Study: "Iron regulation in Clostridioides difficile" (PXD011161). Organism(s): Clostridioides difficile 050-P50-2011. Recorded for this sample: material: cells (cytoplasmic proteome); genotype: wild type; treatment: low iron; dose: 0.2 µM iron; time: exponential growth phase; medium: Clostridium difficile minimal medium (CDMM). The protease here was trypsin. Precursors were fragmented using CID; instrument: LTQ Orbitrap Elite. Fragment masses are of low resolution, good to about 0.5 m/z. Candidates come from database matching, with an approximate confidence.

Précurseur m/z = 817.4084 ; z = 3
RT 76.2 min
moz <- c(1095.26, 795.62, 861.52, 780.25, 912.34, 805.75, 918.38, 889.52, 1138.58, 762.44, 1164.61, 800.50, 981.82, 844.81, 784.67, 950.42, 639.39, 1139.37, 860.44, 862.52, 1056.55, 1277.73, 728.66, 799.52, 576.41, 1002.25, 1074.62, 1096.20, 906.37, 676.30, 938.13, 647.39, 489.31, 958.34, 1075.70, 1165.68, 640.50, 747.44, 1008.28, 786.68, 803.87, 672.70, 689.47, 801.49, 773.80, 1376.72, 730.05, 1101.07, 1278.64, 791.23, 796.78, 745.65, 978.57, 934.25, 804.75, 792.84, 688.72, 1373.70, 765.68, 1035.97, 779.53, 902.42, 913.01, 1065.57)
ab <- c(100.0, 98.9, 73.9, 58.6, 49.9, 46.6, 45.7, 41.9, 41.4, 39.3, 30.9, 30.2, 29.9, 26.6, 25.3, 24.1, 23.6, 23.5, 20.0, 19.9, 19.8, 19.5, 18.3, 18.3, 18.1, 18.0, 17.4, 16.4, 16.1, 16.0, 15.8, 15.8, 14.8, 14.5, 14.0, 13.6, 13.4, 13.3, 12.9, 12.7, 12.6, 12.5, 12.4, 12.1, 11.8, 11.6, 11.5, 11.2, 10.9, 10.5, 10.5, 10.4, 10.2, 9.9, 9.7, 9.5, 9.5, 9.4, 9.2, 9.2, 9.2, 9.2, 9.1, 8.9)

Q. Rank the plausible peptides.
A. SYLENEDVDVIVNVVDASNLSR
Est. probability: 99%

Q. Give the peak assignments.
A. y4 at 489.31; y5 at 576.41; b11++ at 639.39; y6 at 647.39; y7 at 762.44; b14++ at 795.62; y15++ at 800.50; y8 at 861.52; y8 iso1 at 862.52; b16++ at 902.42; b17++ at 938.13; b8 at 950.42; b18++ at 981.82; b9 at 1065.57; y10 at 1074.62; y10 iso1 at 1075.70; b20++ at 1095.26; b21++ at 1138.58; b10 at 1164.61; b10 iso1 at 1165.68; b11 at 1277.73; b11 iso1 at 1278.64; b12 at 1376.72

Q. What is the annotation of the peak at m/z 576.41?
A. m/z 576.41 represents y5, namely the last 5 residues (SNLSR), charge 1+.

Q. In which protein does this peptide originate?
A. Ferrous iron transport protein B (feoB2, Q180B7), residues 70 to 91.

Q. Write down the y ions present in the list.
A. y4, y5, y6, y7, y8, y10 and y15.

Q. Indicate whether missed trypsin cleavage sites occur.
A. Zero missed sites.